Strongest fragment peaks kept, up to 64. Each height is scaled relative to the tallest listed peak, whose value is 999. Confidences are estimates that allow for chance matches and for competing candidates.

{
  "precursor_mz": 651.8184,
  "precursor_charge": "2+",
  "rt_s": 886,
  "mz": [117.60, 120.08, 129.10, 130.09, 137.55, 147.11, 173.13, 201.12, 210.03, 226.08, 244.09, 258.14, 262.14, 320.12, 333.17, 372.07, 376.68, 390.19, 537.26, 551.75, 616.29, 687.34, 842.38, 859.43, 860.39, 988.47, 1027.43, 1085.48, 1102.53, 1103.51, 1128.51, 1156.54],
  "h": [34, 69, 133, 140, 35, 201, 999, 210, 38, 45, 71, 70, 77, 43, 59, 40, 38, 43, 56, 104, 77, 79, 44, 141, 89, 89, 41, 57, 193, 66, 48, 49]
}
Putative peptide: SLNESRPENEK (confidence 0.99)
Mods: none
Formula: C52H87N17O22
Calculated monoisotopic mass: 1301.6212 Da
Precursor mass error: +0.8 ppm
Matched intensity: 75%
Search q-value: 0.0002
Organism: Streptococcus pneumoniae
Residues the ladder does not order: S1-L2, S5-R6, P7-E10
Matched peaks:
* 129.10 = y1-18
* 130.09 = y1-17
* 147.11 = y1
* 173.13 = a2
* 201.12 = b2
* 244.09 = internal NE
* 258.14 = y2-18
* 551.75 = y9^2
* 616.29 = y5
* 687.34 = b6
* 859.43 = y7
* 988.47 = y8
* 1085.48 = y9-17
* 1102.53 = y9
* 1156.54 = b10

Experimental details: The sample was obtained from Streptococcus pneumoniae TIGR4. Sample conditions: strain: TIGR4; material: purified 70S ribosome; extract: in-gel trypsin digest, three gel slices. Digested with trypsin. MS/MS acquired on Q Exactive HF.